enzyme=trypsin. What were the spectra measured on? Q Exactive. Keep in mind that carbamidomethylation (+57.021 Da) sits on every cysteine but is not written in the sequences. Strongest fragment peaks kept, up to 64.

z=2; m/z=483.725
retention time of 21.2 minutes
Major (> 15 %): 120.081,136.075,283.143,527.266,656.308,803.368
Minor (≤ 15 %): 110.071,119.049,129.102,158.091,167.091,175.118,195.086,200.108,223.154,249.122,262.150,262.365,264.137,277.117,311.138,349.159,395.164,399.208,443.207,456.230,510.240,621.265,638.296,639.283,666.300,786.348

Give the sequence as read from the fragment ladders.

With m/z 483.725 and charge 2+, the precursor has a neutral mass of 965.435 Da.

y ladder (C-terminus first), start = water + proton (19.018):
y1 175.118: +156.100 = R
y2 262.150: +87.032 = S
y3 399.208: +137.058 = H
y4 456.230: +57.022 = G
y5 527.266: +71.036 = A
y6 656.308: +129.042 = E
y7 803.368: +147.060 = F
What remains between the final y ion and the whole peptide (MH+)? 163.07 = Y

YFEAGHSR, calculated mass 965.436 Da, is the peptide that was matched.

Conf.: almost certain
Peaks accounted for:
175.118 y1
262.150 y2
399.208 y3
456.230 y4
527.266 y5
264.137 y5++
656.308 y6
803.368 y7
311.138 b2
158.091 y1-NH3
510.240 y5-NH3
638.296 y6-H2O
639.283 y6-NH3
786.348 y7-NH3
283.143 a2
167.091 int. GH-CO
195.086 int. GH
249.122 int. FE-CO
277.117 int. FE
395.164 int. EAGH
110.071 immonium H
120.081 immonium F
136.075 immonium Y